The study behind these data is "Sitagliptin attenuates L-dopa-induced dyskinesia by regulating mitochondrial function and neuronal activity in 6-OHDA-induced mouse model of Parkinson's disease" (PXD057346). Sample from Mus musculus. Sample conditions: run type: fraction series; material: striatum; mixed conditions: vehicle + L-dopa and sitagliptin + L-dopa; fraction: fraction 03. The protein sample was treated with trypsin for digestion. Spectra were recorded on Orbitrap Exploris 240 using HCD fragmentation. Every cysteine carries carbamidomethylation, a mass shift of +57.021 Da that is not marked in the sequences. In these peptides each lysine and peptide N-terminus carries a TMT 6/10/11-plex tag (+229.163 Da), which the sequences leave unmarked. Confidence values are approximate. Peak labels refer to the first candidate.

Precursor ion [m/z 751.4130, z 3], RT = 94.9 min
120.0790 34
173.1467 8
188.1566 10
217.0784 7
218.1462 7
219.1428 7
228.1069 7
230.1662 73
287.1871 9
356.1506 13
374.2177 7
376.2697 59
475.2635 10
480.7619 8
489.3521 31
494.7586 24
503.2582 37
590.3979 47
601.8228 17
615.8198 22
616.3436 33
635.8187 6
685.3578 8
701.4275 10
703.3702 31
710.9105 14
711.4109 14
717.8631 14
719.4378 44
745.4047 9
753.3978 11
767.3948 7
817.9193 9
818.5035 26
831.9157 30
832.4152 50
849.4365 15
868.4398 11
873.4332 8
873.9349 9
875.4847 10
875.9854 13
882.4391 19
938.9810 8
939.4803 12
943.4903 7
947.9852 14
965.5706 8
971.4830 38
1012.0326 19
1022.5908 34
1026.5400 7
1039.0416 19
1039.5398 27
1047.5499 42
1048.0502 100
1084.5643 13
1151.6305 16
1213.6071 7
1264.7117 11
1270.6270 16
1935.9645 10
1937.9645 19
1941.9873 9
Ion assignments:
m/z 376.2697: y1
m/z 489.3521: y2
m/z 590.3979: y3
m/z 719.4378: y4
m/z 818.5035: y5
m/z 965.5706: y6
m/z 1022.5908: y7
m/z 1151.6305: y8
m/z 1264.7117: y9
m/z 710.9105: y10 2+
m/z 875.4847: y13 2+
m/z 287.1871: b1
m/z 374.2177: b2
m/z 503.2582: b3
m/z 616.3436: b4
m/z 703.3702: b5
m/z 832.4152: b6
m/z 494.7586: b7 2+
m/z 615.8198: b9 2+
m/z 717.8631: b11 2+
m/z 767.3948: b12 2+
m/z 831.9157: b13 2+
m/z 882.4391: b14 2+
m/z 938.9810: b15 2+
m/z 701.4275: y4-H2O
m/z 685.3578: b5-H2O
m/z 971.4830: b7-NH3
m/z 1084.5643: b8-NH3
m/z 1213.6071: b9-NH3
m/z 1270.6270: b10-NH3
m/z 635.8187: b10-NH3 2+
m/z 873.4332: b14-H2O 2+
m/z 873.9349: b14-NH3 2+
m/z 475.2635: a3
m/z 745.4047: precursor-H2O 3+
m/z 217.0784: internal SE
m/z 120.0790: immonium F
m/z 230.1662: tag ion
m/z 711.4109: y10 2+ M+1
m/z 875.9854: y13 2+ M+1
m/z 939.4803: b15 2+ M+1
Proposed sequence: GSELSERIEGFVETLK
Probability: 99%
Molecular formula: C94[13C]8H168N22[15N]2O32
Share of listed intensity explained: 69%
Protein match: Translation initiation factor eIF2B subunit beta (Eif2b2, Q99LD9)
Species: Mus musculus